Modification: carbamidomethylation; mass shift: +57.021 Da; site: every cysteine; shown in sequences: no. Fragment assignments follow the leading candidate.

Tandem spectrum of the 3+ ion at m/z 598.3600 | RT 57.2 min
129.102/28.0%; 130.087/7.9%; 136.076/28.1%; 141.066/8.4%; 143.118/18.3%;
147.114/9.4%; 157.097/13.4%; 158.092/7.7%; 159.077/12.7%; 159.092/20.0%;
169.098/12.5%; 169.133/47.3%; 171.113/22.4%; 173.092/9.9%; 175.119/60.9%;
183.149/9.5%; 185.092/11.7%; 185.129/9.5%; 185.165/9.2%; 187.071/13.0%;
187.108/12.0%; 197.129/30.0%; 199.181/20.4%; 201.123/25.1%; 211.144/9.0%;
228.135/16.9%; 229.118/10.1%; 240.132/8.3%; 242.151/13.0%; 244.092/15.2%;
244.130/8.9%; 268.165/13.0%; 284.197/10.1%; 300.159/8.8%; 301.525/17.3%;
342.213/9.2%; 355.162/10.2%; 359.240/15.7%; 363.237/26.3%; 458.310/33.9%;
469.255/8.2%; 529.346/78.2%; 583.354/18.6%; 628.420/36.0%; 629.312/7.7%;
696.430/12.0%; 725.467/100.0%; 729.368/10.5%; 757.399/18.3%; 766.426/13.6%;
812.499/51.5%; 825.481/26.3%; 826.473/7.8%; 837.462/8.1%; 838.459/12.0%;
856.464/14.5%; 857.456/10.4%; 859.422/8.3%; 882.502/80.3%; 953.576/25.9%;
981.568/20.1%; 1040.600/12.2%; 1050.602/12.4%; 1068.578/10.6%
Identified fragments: y1+ +R = 175.12; y3+ +LA = 359.24; y4+ +V = 458.31; y5+ +A = 529.35; y6+ +V = 628.42; y7+ +P = 725.47; y7++ = 363.24; y8+ +S = 812.50; b5+ = 583.35; b7+ +LE = 825.48; b8+ +G = 882.50; b9+ +V = 981.57; y1-NH3+ = 158.09; y3-NH3+ = 342.21; b10-H2O+ = 1050.60; a2+ = 185.17; a9+ = 953.58; int(GV-CO) = 129.10; int(VA-CO) = 143.12; int(GV) = 157.10; int(EG-CO) = 159.08; int(VS-H2O) = 169.10; int(PV-CO) = 169.13; int(VA) = 171.11; int(SP) = 185.09; int(LA) = 185.13; int(EG) = 187.07; int(VS) = 187.11; int(PV) = 197.13; int(GVS) = 244.13; int(PVA) = 268.17; int(AVL) = 284.20
Rank 1: LVRDVLEGVSPVAVLAR
ID confidence: very strong, 99%
PTMs: none | Bond coverage: 10 of 16 | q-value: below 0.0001 | From protein: Nicotinate-nucleotide--dimethylbenzimidazole phosphoribosyltransferase (cobT, A0ABY6I3Z8) | Location: 90-106

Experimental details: Sample from Streptomyces peucetius subsp. caesius. The peptides result from digestion with trypsin. Spectra were recorded on Q Exactive HF using HCD fragmentation.